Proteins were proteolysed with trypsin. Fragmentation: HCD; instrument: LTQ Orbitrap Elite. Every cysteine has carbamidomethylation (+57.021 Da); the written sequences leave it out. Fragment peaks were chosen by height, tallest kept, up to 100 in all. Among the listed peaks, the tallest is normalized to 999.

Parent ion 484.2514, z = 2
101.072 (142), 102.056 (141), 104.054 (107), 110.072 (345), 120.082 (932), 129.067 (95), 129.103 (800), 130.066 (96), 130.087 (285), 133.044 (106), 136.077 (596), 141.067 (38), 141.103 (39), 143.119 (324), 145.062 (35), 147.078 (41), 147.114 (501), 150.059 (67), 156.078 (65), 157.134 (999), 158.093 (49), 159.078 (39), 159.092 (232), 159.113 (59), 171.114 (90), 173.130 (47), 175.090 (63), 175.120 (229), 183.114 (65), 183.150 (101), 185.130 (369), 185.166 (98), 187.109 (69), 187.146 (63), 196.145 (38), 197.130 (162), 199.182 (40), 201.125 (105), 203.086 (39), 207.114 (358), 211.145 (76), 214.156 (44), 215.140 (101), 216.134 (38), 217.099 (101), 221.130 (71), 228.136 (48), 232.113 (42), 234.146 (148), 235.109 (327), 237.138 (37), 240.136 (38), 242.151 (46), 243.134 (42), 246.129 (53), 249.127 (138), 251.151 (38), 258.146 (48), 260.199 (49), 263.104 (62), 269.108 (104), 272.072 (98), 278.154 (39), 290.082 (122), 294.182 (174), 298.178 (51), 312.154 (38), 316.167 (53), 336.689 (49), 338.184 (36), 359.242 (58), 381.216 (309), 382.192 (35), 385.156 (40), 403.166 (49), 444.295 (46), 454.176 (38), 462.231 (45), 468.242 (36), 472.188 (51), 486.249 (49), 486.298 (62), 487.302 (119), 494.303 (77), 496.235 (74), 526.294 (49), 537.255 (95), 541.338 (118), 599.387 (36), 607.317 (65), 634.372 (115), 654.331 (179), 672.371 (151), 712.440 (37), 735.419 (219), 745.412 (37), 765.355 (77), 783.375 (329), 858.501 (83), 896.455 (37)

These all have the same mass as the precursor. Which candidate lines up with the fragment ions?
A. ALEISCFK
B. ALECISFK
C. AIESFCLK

B
Matched b and y ion counts: 6 for A, 8 for B and 6 for C.

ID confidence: 99%
Assignments:
147.114,y1
294.182,y2
381.216,y3
494.303,y4
654.331,y5
783.375,y6
896.455,y7
185.130,b2
129.103,y1-H2O
130.087,y1-NH3
157.134,a2
385.156,internal LEC-H2O
403.166,internal LEC
102.056,E immonium
120.082,F immonium
133.044,C(cam) immonium